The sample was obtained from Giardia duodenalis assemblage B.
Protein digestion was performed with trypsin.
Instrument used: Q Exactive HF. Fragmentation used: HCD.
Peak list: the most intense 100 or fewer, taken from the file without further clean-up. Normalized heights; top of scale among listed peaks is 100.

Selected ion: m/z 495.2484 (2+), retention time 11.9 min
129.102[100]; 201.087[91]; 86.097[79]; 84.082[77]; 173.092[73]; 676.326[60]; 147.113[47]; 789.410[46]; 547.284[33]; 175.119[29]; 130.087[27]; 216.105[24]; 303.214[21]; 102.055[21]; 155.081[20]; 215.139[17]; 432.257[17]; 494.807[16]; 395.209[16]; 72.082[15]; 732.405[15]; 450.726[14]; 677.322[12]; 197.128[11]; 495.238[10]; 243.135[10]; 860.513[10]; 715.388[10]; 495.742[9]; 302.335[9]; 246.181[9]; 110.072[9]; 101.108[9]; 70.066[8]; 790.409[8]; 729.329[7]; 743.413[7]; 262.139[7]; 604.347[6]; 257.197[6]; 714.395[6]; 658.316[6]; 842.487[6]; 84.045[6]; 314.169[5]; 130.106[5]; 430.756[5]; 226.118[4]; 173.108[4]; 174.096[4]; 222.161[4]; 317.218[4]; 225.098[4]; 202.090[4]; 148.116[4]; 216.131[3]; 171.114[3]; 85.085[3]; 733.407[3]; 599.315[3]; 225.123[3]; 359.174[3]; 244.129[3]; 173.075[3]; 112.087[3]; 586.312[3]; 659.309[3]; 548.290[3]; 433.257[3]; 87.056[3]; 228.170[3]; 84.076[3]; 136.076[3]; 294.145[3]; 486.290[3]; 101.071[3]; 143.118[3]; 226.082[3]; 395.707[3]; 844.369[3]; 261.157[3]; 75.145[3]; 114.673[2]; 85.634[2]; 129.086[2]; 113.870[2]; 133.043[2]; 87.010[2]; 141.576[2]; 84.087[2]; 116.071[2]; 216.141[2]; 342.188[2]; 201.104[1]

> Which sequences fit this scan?
AEIEDEKR
Confidence: 0.99

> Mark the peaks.
84.05 imm E-H2O, 84.08 imm K-NH3, 85.09 imm K-NH3+i, 86.10 imm L/I, 101.11 imm K, 102.06 imm E, 112.09 imm R-NH3, 173.09 a2, 174.10 a2+i, 175.12 y1, 201.09 b2, 202.09 b2+i, 215.14 int. EI-CO, 216.14 int. EI-CO+i, 225.12 int. EI-H2O, 243.14 int. EI, 303.21 y2, 314.17 b3, 395.21 y6^2, 432.26 y3, 433.26 y3+i, 450.73 y7-H2O^2, 547.28 y4, 548.29 y4+i, 658.32 y5-H2O, 676.33 y5, 789.41 y6, 790.41 y6+i
Further peaks fit a co-eluting peptide: KKQGMVAVK [z=2] - 147.11 y1, 246.18 y2, 257.20 b2, 317.22 y3, 604.35 y6, 732.41 y7, 842.49 b8